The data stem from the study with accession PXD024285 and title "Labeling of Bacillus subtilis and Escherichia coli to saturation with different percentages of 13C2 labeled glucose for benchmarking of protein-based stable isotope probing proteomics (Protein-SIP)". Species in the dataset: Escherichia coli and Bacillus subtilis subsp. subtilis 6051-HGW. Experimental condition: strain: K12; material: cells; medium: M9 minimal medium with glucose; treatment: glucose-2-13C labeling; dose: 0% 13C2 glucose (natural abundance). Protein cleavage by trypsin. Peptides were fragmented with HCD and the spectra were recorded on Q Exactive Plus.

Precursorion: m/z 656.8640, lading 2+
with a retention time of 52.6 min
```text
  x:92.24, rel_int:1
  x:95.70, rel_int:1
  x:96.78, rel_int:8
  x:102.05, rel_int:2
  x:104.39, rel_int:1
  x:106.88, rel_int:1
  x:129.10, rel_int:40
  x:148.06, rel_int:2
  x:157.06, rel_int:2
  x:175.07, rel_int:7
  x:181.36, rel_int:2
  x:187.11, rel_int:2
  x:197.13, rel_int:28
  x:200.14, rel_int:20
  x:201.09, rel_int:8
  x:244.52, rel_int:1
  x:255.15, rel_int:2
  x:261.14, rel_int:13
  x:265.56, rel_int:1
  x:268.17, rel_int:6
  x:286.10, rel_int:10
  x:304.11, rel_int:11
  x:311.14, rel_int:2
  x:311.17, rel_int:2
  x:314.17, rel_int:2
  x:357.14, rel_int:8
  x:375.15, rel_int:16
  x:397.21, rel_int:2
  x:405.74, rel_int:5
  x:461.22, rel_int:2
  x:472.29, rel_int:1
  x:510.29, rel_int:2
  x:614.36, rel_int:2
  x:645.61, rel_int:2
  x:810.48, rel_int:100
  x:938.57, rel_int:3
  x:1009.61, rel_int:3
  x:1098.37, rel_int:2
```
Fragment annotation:
102.05,E immonium
157.06,b2-H2O
175.07,b2
197.13,int. PV
200.14,int. AK
201.09,int. EA
255.15,y2-NH3
268.17,int. PVA
286.10,b3-H2O
304.11,b3
357.14,b4-H2O
375.15,b4
405.74,y8^2
472.29,y4
614.36,y6
810.48,y8
938.57,y9
1009.61,y10
Peptide call: SSEAKPVAASLPR, probability 99%
Precursor mass error: -0.9 ppm
Explained intensity: 72%
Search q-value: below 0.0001
Source protein: Protein TraV (traV, P41069)
Protein's organism: Escherichia coli